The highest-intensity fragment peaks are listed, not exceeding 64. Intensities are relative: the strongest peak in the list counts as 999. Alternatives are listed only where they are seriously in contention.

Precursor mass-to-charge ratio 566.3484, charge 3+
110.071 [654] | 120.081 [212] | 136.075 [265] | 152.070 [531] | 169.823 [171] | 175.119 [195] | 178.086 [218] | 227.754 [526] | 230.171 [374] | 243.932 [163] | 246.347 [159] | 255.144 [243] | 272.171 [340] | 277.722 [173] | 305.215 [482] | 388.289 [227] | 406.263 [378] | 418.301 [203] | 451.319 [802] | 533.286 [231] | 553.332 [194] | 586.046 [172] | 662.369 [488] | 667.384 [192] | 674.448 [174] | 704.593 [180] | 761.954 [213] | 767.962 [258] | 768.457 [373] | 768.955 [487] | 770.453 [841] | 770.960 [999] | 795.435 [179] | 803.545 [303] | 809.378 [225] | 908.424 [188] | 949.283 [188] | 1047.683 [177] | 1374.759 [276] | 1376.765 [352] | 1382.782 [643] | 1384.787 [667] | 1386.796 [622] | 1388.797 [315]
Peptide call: [TMTpro]-TFNQVVK[TMTpro]PR, 99%
Modifications: a TMTpro tag on the N-terminus and a TMTpro tag on K7; Calculated mass: 1696.0281 Da; Mass error: -2.8 ppm; Share of listed intensity explained: 18%; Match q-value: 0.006; Source protein: G-patch domain and KOW motifs-containing protein (GPKOW, Q92917); Neutral mass: 1696.023 Da; Order taken from the database: V6-K7
Peaks accounted for: 175.119: y1, 272.171: y2, 803.545: y4, 406.263: b1, 553.332: b2, 667.384: b3, 795.435: b4, 255.144: y2-NH3, 120.081: immonium F, 305.215: whole tag

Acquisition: Organism of origin: Homo sapiens. Conditions of this sample: material: cells. Digestion protease: trypsin. Fragmentation: HCD.